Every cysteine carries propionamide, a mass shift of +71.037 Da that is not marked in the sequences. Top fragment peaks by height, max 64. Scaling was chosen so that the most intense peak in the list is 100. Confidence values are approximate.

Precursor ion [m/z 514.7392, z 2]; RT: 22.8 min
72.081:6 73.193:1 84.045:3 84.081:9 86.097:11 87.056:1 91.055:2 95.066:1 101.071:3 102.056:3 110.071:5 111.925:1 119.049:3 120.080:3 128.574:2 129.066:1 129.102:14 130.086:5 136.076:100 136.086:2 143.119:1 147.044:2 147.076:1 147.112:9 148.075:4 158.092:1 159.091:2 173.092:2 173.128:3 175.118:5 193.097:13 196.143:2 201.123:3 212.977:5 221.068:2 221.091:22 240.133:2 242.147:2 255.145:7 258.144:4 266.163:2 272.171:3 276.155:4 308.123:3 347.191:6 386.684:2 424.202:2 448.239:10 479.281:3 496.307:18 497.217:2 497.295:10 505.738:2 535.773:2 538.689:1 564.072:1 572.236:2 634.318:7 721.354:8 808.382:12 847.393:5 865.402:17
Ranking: {"YGSSWTAEK": "99%"}
Formula: C46H65N11O16
Theoretical neutral mass: 1027.4611 Da
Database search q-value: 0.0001
Source protein: Neprilysin (MME, E1BPL8)
Position in protein: 178-186
Species: Bos taurus
Stretches of unproven order: none
Identified fragments:
72.081 6 ?
73.193 1 ?
84.045 3 Imm-E-H2O
84.081 9 Imm-K-NH3
86.097 11 ?
87.056 1 ?
91.055 2 ?
95.066 1 ?
101.071 3 ?
102.056 3 Imm-E
110.071 5 ?
111.925 1 ?
119.049 3 ?
120.080 3 ?
128.574 2 ?
129.066 1 ?
129.102 14 y1-H2O
130.086 5 y1-NH3
136.076 100 Imm-Y
136.086 2 ?
143.119 1 ?
147.044 2 ?
147.076 1 ?
147.112 9 y1
148.075 4 ?
158.092 1 ?
159.091 2 Imm-W
173.092 2 int. TA
173.128 3 ?
175.118 5 ?
193.097 13 a2
196.143 2 ?
201.123 3 ?
212.977 5 ?
221.068 2 ?
221.091 22 b2
240.133 2 ?
242.147 2 ?
255.145 7 ?
258.144 4 y2-H2O
266.163 2 ?
272.171 3 ?
276.155 4 y2
308.123 3 b3
347.191 6 y3
386.684 2 ?
424.202 2 y8-H2O(2+)
448.239 10 y4
479.281 3 ?
496.307 18 ?
497.217 2 ?
497.295 10 ?
505.738 2 ?
535.773 2 ?
538.689 1 ?
564.072 1 ?
572.236 2 ?
634.318 7 y5
721.354 8 y6
808.382 12 y7
847.393 5 y8-H2O
865.402 17 y8

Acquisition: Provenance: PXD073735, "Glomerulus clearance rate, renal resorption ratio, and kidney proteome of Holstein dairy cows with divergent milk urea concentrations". Organism of origin: Bos taurus. The sample: strain: German Holstein; material: kidney cortex and medulla; medium: total mixed ration, 15% crude protein. enzyme=trypsin. What were the spectra measured on? Q Exactive HF.